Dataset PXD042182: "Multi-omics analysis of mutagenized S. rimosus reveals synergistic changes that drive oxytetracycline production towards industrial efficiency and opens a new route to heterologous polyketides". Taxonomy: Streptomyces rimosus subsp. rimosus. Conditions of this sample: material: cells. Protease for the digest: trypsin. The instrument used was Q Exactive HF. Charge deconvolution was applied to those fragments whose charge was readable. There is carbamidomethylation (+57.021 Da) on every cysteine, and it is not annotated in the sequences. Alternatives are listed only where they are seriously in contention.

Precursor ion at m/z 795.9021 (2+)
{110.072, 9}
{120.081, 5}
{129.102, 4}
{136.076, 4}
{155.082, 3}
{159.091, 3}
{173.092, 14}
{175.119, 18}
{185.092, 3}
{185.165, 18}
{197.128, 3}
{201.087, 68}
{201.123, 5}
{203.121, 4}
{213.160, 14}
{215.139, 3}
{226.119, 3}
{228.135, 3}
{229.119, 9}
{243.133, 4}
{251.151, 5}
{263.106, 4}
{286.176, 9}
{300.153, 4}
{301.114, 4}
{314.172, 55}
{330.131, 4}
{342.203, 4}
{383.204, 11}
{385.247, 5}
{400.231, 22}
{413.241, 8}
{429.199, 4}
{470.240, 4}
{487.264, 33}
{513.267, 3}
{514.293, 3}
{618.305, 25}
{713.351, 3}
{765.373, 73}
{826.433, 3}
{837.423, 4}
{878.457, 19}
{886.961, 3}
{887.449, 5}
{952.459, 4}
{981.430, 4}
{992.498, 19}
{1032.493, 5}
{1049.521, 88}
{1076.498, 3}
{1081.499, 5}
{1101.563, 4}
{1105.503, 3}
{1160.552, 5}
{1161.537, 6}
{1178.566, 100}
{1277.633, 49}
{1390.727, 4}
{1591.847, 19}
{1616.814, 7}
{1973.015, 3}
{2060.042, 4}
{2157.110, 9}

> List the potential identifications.
AEIVEGNIFMSPQR
Assignment confidence: 99%

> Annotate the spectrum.
175.119 y1
400.231 y3
487.264 y4
618.305 y5
765.373 y6
878.457 y7
992.498 y8
1049.521 y9
1178.566 y10
1277.633 y11
1390.727 y12
201.087 b2
314.172 b3
413.241 b4
713.351 b7
826.433 b8
383.204 y3-NH3
470.240 y4-NH3
1032.493 y9-NH3
1160.552 y10-H2O
1161.537 y10-NH3
173.092 a2
286.176 a3
385.247 a4
185.092 int(SP)
185.165 int(IV-CO)
201.123 int(VE-CO)
213.160 int(IV)
215.139 int(EI-CO)
226.119 int(PQ)
228.135 int(NI)
229.119 int(VE)
243.133 int(EI)
301.114 int(EGN)
342.203 int(EIV)
120.081 Imm-F

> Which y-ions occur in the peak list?
y1, y3, y4, y5, y6, y7, y8, y9, y10, y11 and y12.

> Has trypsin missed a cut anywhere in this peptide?
No missed sites.

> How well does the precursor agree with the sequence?
The calculated m/z is 795.9009, so the error is +1.6 ppm.

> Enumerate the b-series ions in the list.
b2, b3, b4, b7 and b8.